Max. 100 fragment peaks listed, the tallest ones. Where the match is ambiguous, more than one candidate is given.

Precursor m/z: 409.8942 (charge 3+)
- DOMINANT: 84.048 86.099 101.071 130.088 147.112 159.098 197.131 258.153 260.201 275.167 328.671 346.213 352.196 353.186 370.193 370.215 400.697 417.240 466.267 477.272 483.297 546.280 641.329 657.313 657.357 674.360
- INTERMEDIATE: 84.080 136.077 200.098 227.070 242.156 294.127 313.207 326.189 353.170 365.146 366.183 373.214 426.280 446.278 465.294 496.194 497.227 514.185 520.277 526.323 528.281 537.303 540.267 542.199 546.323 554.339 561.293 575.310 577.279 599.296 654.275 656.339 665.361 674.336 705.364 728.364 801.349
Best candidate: QLQLAQEAAQK
Posterior probability: 0.99
PTMs: none
Elemental formula: C52H90N16O18
Calculated mass: 1226.6619 Da
Intensity explained: 45%
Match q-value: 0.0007
From protein: Plectin (PLEC, Q15149)
Location: 2172-2182
Taxon: Homo sapiens
Precursor neutral mass: 1226.661 Da
Residues whose order the peaks leave open: Q1-Q3
Marked peaks: imm K-NH3 at 84.08 | imm L/I at 86.10 | a1 at 101.07 | y1-NH3 at 130.09 | y1 at 147.11 | y2 at 275.17 | y6-H2O^2+ at 328.67 | y3 at 346.21 | b3-H2O at 352.20 | b3-NH3 at 353.19 | b3 at 370.22 | y4 at 417.24 | b4-NH3 at 466.27 | b4 at 483.30 | y5-H2O at 528.28 | b5-NH3 at 537.30 | y5 at 546.28 | b5 at 554.34 | y6-H2O at 656.34 | y6-NH3 at 657.31 | b6-NH3 at 665.36 | y6 at 674.34 | y7-NH3 at 728.36

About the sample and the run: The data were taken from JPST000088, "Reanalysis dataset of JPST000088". Origin (species): Homo sapiens. Peptides were produced with trypsin as the protease. What were the spectra measured on? TripleTOF 5600.